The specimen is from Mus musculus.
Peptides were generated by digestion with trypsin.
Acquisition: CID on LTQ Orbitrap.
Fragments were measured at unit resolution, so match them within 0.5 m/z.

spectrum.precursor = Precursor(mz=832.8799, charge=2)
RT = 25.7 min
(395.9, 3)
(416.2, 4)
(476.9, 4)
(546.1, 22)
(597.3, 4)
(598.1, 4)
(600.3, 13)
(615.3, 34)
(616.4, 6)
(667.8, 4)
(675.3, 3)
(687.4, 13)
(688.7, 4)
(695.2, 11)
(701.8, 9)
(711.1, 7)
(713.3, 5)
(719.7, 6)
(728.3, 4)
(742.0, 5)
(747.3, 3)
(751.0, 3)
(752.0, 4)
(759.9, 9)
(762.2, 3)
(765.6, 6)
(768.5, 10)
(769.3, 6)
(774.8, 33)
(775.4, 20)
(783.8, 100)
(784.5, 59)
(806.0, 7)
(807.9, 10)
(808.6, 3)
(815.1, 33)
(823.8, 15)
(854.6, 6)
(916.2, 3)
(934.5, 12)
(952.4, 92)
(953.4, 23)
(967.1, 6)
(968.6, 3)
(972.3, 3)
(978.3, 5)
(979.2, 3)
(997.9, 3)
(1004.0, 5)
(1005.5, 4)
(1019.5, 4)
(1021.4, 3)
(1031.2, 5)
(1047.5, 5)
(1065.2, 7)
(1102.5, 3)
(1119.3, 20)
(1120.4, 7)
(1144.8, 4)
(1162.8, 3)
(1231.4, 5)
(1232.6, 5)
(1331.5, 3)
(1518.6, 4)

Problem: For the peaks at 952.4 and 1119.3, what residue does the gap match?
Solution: For a gap of 166.9, the match is serine (S) with phosphorylation, with residue mass 167.0.

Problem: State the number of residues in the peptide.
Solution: 16 residues.

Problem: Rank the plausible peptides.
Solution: KSQSDS[Phospho]PPASPSPTAK - 98%

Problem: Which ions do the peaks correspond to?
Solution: y4 (416.2); y10^2 (476.9); b5 (546.1); y6 (600.3); b6-H3PO4 (615.3); b6-H3PO4 M+1 (616.4); b14-H3PO4^2 (675.3); y7 (687.4); b6-H2O (695.2); b6 (713.3); b15^2 or y15-H2O^2 (759.9); y15^2 (768.5); parent-H3PO4^2 (783.8); parent-H2O^2 (823.8); y10-H2O (934.5); y10 (952.4); y10 M+1 (953.4); b9 (978.3); b9 M+1 (979.2); y11-H3PO4 (1021.4); b10 (1065.2); y11-NH3 (1102.5); y11 (1119.3); y11 M+1 (1120.4); b12-H2O (1231.4); b12-H2O M+1 (1232.6)

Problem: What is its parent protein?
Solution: Protein phosphatase 1, regulatory subunit 12B (Ppp1r12b, A0A571BGD8), residues 16 to 31.

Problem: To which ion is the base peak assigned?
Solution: The ion parent-H3PO4^2 gives the peak at m/z 783.8; it corresponds to the whole peptide after loss of phosphoric acid.

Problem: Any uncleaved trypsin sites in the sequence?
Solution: Yes; the enzyme missed 1, after K1.